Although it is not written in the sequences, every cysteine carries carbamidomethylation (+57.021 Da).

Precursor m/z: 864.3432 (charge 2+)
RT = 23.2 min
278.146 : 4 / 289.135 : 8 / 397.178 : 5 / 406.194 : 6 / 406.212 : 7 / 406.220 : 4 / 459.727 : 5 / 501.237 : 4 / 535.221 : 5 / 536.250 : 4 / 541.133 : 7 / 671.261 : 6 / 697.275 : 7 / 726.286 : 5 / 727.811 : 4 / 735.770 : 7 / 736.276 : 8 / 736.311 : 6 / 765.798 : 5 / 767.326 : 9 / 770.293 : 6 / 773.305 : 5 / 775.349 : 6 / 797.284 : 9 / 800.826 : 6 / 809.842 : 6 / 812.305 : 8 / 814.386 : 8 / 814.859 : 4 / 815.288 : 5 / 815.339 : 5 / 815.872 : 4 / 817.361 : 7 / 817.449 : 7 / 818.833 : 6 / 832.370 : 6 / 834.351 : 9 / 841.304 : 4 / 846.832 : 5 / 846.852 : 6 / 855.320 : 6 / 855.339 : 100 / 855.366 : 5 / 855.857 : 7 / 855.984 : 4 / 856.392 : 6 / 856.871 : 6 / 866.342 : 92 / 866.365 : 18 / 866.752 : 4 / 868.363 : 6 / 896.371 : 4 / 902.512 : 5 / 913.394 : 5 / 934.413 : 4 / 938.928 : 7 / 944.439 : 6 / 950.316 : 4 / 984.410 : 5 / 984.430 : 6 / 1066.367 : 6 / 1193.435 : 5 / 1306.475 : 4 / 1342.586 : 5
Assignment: EKQDY(+79.97)AFACEQMK
Estimated probability: 99%
Modified residues: phosphorylation on Y5 | Monoisotopic mass: 1726.6732 Da | Precursor mass error: -0.8 ppm | Intensity explained: 29% | Bonds covered: 6 of 12 | Measured neutral mass: 1726.672 Da
Fragment matches: 406.212 = y3, 501.237 = b4, 735.770 = y11(2+), 736.276 = y11(2+) iso1, 797.284 = b6-18, 815.288 = b6, 855.339 = parent-18(2+), 896.371 = y7-17, 913.394 = y7, 984.430 = y8, 1193.435 = b9

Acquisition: Biological source: Homo sapiens. Sample details: strain: HEK293T; material: cell lysate; extract: TiO2 phosphopeptide enrichment. Digest: trypsin.